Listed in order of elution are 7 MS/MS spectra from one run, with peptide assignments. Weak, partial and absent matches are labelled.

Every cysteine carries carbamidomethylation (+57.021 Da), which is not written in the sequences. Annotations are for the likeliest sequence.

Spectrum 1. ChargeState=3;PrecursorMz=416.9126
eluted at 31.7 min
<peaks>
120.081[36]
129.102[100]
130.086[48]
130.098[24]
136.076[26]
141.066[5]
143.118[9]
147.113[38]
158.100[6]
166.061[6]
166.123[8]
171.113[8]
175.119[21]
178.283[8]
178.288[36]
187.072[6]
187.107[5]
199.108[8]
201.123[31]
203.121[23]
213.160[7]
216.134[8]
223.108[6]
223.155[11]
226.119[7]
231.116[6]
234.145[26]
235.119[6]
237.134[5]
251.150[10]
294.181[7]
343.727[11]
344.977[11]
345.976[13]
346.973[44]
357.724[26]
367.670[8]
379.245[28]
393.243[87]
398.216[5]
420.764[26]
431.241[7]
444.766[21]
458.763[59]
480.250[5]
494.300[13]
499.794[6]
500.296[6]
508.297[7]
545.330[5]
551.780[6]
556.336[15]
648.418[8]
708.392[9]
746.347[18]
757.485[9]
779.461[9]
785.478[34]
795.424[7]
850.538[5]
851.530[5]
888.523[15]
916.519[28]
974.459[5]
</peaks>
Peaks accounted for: no ion series assigned
Hits: no confident match

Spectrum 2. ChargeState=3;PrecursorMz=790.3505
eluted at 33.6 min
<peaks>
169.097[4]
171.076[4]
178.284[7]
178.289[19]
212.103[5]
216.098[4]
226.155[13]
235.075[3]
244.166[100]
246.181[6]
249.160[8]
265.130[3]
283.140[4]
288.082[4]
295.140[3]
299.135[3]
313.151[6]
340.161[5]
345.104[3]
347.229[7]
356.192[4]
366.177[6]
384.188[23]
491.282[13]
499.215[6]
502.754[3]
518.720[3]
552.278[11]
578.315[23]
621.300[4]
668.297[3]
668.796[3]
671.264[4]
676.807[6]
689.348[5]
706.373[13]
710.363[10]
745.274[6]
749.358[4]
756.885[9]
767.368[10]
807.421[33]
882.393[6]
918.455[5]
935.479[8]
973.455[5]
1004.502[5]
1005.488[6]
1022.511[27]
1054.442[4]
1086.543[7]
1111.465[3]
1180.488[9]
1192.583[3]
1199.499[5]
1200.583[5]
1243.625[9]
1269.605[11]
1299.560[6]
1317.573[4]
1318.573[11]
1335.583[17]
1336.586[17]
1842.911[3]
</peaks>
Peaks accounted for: no ion series assigned
Hits: unassigned

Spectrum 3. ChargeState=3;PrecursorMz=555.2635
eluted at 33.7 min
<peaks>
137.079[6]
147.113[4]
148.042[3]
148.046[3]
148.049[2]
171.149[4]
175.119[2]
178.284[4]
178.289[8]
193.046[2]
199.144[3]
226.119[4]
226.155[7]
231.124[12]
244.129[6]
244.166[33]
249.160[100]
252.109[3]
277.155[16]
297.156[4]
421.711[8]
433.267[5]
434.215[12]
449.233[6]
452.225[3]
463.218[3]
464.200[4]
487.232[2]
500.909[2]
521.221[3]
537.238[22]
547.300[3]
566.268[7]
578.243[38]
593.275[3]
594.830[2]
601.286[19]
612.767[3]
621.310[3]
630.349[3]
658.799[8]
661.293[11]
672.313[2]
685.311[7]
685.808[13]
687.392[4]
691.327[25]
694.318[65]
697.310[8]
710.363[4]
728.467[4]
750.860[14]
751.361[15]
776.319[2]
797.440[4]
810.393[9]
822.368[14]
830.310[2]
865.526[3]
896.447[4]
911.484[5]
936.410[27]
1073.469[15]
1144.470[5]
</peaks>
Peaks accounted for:
mz,ion
147.11,y1 +K
463.22,y4 +DSN
694.32,y11^2
750.86,y12^2 +I
500.91,y12^3
277.16,b2 +YI
601.29,b9^2
658.80,b10^2 +D
244.13,y2-NH3
578.24,y9-NH3^2
685.31,y11-H2O^2
685.81,y11-NH3^2
249.16,a2
751.36,y12^2 isotope
Hits:
#1 YISKYEM(+15.99)NRDSNK, tentative, 40%

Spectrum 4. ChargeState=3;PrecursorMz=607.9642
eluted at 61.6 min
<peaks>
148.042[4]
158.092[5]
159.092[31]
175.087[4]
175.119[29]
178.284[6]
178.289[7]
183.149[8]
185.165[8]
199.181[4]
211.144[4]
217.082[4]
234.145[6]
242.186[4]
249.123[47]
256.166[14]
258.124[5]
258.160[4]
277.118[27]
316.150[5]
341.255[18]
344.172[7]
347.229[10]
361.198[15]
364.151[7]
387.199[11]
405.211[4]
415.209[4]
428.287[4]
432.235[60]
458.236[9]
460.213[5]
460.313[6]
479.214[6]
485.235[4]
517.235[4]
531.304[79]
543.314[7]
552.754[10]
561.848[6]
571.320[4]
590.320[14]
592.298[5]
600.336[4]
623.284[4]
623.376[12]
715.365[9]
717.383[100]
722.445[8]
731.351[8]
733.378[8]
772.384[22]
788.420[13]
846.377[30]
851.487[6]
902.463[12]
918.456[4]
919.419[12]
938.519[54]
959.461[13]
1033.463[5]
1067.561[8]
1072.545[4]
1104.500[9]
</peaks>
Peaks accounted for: no ion series assigned
Hits: no peptide assigned

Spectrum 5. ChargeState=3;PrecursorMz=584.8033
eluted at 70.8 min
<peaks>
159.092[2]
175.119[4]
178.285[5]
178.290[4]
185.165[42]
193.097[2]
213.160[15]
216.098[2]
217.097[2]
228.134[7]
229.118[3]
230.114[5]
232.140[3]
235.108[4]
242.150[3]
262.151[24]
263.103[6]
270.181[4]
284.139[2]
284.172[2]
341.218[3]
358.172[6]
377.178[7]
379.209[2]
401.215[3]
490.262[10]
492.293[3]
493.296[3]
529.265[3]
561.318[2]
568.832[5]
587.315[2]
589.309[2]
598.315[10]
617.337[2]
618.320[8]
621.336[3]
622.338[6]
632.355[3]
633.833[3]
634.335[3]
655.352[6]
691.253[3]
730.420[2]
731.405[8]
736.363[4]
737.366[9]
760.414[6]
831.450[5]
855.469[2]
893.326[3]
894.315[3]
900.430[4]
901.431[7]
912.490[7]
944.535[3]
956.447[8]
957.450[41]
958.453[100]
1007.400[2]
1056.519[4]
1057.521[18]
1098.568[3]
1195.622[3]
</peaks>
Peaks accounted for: no ion series assigned
Hits: no confident match

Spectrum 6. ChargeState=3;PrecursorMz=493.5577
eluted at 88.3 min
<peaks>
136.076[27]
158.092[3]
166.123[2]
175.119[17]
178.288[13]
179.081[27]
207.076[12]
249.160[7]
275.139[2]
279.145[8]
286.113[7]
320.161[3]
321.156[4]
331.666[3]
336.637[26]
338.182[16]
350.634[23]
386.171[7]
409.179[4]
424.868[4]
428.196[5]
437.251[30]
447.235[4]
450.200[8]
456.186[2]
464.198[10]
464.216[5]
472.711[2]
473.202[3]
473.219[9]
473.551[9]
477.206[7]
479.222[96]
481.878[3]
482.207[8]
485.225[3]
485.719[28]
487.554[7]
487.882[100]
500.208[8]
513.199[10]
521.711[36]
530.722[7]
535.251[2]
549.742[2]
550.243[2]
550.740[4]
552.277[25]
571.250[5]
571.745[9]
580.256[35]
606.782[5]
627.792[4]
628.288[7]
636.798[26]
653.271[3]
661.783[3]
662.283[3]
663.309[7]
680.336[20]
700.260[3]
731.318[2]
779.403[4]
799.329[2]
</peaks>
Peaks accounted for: no ion series assigned
Hits: not identified

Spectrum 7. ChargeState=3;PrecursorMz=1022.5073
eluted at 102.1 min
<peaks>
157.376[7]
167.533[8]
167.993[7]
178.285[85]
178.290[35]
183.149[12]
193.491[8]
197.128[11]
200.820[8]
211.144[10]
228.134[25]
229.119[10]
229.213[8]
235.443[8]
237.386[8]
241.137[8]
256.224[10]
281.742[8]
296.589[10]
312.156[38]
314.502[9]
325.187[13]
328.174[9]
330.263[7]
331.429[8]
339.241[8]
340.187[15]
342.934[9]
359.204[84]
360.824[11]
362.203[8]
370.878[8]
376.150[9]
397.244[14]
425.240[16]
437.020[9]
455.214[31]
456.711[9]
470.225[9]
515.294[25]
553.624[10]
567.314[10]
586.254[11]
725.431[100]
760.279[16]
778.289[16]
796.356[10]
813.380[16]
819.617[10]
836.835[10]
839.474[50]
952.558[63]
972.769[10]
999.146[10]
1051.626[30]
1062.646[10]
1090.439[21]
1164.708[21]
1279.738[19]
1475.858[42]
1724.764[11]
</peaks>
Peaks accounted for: no ion series assigned
Hits: no confident match

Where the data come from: The sample was prepared from Escherichia coli. The study develops and validates false-discovery-rate estimation for protein-protein interactions identified by crosslinking mass spectrometry in E. coli. In this dataset, complexes affinity-purified from E. coli K12 strains with endogenously SPA-tagged RpoB, NusG or YacL were crosslinked with the photoactivatable crosslinker sulfo-SDA. Crosslinked peptides were separated by size exclusion and acquired per fraction in duplicate injections to map the binding site of YacL on RNA polymerase. Sample conditions: run type: fraction series; strain: K12; material: affinity pull-down eluate from cell lysate; genotype: SPA-tagged rpoB; treatment: anti-FLAG pull-down, bait RpoB; extract: sulfo-SDA crosslinked tryptic peptides, peptide size exclusion fraction; fraction: SEC fraction 11. The sample was digested using trypsin. The peptides were measured on Orbitrap Fusion Lumos.